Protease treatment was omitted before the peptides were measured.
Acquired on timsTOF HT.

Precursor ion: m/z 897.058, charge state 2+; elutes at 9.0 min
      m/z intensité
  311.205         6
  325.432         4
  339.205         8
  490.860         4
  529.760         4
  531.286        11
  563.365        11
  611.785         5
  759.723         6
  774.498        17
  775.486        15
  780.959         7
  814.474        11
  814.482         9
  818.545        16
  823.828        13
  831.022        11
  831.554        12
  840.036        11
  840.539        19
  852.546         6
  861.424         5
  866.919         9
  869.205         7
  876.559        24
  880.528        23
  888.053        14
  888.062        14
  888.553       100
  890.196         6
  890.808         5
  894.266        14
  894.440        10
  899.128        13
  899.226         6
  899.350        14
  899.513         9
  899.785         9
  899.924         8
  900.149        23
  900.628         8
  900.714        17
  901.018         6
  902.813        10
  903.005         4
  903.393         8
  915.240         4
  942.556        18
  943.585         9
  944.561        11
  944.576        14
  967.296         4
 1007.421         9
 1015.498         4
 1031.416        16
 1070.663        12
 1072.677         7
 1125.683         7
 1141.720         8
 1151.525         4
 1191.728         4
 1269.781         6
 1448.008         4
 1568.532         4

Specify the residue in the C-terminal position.
Asparagine (N)

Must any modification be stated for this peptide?
No modification to report.

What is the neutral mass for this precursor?
M = (m/z − 1.00728) × 2 = 1792.101 Da.

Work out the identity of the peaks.
531.286 (y4) | 814.474 (y7 +GIL) | 942.556 (y8 +K) | 1070.663 (y9 +K) | 1141.720 (y10 +A) | 1269.781 (y11 +K) | 339.205 (b4) | 774.498 (b15^2) | 831.022 (b16^2 +L) | 852.546 (y16-H2O^2) | 311.205 (a4) | 888.053 (parent-H2O^2) | 888.553 (parent-NH3^2)

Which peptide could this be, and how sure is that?
- APVAGKKAKKGILERLN	0.99

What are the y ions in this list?
y4, y7, y8, y9, y10 and y11.

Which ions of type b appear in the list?
b4, b15 and b16.

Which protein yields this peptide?
Betaine--homocysteine S-methyltransferase 1 (Bhmt, O35490), residues 2 to 18 (not unique: other genes encoding it, 1).

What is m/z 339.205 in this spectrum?
m/z 339.205 = b4; the first 4 residues (APVA), charge 1+.